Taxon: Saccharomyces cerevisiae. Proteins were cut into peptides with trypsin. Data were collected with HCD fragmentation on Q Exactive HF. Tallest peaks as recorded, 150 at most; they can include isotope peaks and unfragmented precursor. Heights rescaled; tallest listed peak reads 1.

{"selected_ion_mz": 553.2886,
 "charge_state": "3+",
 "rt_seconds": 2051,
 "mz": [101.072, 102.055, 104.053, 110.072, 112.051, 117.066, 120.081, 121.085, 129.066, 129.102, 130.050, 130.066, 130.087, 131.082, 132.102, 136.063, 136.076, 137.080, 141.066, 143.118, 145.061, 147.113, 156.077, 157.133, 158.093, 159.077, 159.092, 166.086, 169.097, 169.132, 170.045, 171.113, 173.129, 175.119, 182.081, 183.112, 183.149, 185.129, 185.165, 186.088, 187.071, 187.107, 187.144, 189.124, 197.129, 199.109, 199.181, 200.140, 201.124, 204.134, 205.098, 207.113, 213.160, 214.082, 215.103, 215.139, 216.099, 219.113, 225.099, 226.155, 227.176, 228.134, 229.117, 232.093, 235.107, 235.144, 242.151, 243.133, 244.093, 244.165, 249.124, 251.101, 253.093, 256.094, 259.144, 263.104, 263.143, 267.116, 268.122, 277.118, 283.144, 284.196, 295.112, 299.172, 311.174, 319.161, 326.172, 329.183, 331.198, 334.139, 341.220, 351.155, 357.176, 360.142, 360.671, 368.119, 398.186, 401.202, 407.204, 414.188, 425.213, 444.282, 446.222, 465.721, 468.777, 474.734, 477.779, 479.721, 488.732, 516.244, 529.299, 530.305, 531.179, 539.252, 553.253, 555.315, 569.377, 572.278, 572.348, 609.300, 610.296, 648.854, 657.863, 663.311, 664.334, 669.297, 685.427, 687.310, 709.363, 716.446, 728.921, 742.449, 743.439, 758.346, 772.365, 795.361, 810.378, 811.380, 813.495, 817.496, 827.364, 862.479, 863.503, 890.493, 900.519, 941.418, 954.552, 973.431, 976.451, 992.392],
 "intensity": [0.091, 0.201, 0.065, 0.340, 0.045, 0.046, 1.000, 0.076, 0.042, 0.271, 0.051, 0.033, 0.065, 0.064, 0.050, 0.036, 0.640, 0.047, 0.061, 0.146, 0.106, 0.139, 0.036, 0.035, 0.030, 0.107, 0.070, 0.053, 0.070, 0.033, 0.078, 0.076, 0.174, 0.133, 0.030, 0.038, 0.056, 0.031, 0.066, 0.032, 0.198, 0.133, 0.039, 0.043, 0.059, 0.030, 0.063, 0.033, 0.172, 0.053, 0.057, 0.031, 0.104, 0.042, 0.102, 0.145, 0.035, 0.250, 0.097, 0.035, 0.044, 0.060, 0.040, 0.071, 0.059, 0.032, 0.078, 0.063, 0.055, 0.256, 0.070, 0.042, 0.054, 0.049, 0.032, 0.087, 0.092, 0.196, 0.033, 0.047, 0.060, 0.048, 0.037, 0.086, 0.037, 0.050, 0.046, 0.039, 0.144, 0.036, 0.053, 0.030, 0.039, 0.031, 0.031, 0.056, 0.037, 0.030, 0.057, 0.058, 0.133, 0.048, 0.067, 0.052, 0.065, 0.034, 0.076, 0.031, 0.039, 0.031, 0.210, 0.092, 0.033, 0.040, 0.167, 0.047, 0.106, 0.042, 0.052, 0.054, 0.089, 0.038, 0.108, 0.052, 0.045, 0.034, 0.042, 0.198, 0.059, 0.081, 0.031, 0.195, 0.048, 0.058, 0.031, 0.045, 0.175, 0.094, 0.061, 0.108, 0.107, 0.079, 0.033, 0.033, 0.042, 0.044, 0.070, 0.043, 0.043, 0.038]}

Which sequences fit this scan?
HSSIFDASAGIQLSPK - 0.99

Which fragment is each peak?
imm F 120.081
imm H 110.072
y1-H2O 129.102
y2 244.165
b6 687.310
y7 742.449
y3 331.198
y1 147.113
b4 425.213
b8-H2O 827.364
b2 225.099
imm Q 101.072
GIQ internal 299.172
AGI internal 242.151
imm F iso1 121.085
y1-NH3 130.087
y8 813.495
b7 758.346
b8-H2O²⁺ 414.188
b4-H2O 407.204
y5 572.348
y4 444.282
y5-NH3 555.315
b13²⁺ 664.334
b10 973.431
b5 572.278
y9 900.519
y6 685.427
QLS internal 329.183
QLS-H2O internal 311.174
FDA internal 334.139
SAG internal 216.099
y2-H2O 226.155
b6-H2O 669.297

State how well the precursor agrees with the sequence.
Expected m/z 553.2897; deviation -1.9 ppm.

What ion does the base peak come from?
That peak, m/z 120.081, is imm F: the immonium ion of phenylalanine.